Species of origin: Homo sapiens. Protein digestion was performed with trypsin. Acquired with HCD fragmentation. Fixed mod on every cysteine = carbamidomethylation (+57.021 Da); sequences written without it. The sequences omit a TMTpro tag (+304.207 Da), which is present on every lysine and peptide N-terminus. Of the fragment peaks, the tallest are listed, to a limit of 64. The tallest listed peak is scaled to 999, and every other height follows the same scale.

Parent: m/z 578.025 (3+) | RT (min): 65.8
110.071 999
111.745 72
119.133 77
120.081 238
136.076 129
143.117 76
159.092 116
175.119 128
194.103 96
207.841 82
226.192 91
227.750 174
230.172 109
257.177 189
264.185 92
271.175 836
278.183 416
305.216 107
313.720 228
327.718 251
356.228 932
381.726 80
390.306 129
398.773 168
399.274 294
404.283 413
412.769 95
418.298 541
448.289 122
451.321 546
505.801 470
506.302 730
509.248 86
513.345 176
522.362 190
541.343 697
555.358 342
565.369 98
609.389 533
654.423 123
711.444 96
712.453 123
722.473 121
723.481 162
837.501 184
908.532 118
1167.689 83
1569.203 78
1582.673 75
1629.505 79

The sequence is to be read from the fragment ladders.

With m/z 578.025 and charge 3+, the precursor has a neutral mass of 1731.053 Da.

y ions: C-terminus first, starting mass water plus a proton (19.018):
y1 451.321: +432.303 = K(+304.21)
y2 522.362: +71.041 = A
y3 609.389: +87.027 = S
y4 722.473: +113.084 = L/I
y5 837.501: +115.028 = D
y6 908.532: +71.031 = A
Delta (MH+ - last y): 823.53 = perhaps K(+304.21) + S, after taking off the terminal +304.21 (order unknown)

b series from the N-terminal end, starting value H+ (1.007):
b1 404.283: +403.276 = V with the terminal +304.21
b2 541.343: +137.060 = H
b3 654.423: +113.080 = L/I
b4 711.444: +57.021 = G

The complement of y 908.532 lies 113.09 from b 711.444: L/I

The spectrum is assigned to VHLGIADLSAK, calculated mass 1731.054 Da. These steps cannot tell L from I.

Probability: 0.99
Assigned peaks: y1 = 451.321, y2 = 522.362, y3 = 609.389, y4 = 722.473, y5 = 837.501, y6 = 908.532, b1 = 404.283, b2 = 541.343, b2²⁺ = 271.175, b3 = 654.423, b3²⁺ = 327.718, b4 = 711.444, b4²⁺ = 356.228, b5²⁺ = 412.769, b6²⁺ = 448.289, b7²⁺ = 505.801, a2 = 513.345, H immonium = 110.071, cleaved tag = 305.216